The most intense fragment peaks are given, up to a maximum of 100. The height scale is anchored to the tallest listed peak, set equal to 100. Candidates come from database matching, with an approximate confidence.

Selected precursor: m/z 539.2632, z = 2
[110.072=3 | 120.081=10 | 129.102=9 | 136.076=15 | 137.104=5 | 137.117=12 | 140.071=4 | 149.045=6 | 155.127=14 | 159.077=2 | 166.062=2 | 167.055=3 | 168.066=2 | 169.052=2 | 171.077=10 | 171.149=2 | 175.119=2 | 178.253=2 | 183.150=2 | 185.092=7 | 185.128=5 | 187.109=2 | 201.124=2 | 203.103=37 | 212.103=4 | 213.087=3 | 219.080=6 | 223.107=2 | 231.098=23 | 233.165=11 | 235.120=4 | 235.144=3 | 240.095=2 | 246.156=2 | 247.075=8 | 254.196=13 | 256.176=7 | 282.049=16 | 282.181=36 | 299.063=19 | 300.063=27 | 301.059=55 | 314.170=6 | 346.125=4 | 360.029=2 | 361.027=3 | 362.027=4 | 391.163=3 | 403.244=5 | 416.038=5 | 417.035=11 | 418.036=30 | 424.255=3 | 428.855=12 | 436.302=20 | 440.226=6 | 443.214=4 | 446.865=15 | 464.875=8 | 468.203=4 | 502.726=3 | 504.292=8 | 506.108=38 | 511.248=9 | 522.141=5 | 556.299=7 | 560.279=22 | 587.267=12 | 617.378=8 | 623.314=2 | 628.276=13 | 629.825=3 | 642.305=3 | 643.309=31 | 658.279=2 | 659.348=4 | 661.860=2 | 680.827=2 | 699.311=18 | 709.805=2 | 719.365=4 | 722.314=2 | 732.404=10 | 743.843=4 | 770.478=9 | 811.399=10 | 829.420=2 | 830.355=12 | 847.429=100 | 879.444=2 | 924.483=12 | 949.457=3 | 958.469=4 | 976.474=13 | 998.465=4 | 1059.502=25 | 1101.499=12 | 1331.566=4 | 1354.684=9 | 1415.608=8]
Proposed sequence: TEDDLTFTK[Label:13C(6)15N(2)]
P(correct): 0.99
Next best: none close
Mods: a heavy SILAC label on K9 | Calculated mass: 1076.5117 Da | Mass error: +0.1 ppm | Share of listed intensity explained: 26% | Cleavages seen: 8 of 8 | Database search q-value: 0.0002 | Protein: Tyrosine-protein kinase Fgr (FGR, P09769) | Position in protein: 92-100
What each peak is:
mz,ion
847.43,y7
203.10,a2
231.10,b2
155.13,y1
976.47,y8
137.12,y1-H2O
732.40,y6
120.08,imm F
504.29,y4
617.38,y5
256.18,y2
403.24,y3
346.13,b3
958.47,y8-H2O
213.09,b2-H2O
829.42,y7-H2O

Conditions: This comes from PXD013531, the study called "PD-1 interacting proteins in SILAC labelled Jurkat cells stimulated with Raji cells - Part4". The sample analysed here came from Homo sapiens. The study identifies proteins that interact with PD-1 in Jurkat T cells expressing Twin-Strep-tagged PD-1 after contact with SILAC heavy-labelled Raji B cells, expressing or lacking PD-L1, that present the superantigen SEE. Cells were analysed before stimulation and after 2 min of stimulation, in three independent replicates. Conditions of this sample: strain: Jurkat T cells with heavy-labelled Raji B cells; material: PD-1-OST affinity-purified complexes from cell lysate; extract: Strep-Tactin affinity purification. Protein digestion was performed with trypsin. The mass spectrometer used for acquisition was Orbitrap Fusion Lumos. Fragment peaks have been charge-reduced to 1+ wherever their charge could be determined.